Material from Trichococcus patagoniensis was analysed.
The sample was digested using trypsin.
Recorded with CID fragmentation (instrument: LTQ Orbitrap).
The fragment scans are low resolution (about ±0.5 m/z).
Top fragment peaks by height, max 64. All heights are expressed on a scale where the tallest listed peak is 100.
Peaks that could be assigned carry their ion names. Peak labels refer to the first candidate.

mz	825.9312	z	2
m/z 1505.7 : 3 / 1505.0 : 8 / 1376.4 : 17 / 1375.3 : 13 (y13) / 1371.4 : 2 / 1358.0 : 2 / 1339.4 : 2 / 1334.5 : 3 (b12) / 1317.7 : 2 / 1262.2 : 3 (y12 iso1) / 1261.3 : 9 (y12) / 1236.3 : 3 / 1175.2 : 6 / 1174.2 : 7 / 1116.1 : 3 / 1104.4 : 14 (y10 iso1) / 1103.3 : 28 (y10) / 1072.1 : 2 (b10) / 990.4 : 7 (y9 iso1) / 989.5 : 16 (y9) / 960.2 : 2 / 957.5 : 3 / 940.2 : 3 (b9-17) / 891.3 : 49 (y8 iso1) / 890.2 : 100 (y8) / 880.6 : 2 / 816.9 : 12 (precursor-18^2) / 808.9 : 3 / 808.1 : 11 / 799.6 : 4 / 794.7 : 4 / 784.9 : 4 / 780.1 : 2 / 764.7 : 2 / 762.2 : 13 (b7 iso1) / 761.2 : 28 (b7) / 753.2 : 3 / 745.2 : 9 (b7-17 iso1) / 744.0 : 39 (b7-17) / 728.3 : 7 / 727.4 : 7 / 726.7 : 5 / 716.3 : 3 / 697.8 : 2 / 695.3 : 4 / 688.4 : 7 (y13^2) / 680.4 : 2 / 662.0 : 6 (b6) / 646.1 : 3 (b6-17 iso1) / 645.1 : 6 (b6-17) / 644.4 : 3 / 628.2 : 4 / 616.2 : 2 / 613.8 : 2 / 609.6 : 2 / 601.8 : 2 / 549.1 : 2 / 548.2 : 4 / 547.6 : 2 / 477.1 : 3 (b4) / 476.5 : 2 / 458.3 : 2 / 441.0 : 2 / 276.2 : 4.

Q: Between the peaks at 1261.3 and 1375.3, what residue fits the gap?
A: The spacing comes out at 114.0. That corresponds to asparagine (N), residue mass 114.0.

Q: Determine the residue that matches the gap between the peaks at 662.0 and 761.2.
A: The gap comes to 99.2. The residue that fits is valine (V), residue mass 99.1.

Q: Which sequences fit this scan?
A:
#1 FQNSANVPVDYVAVK (confidence 0.99)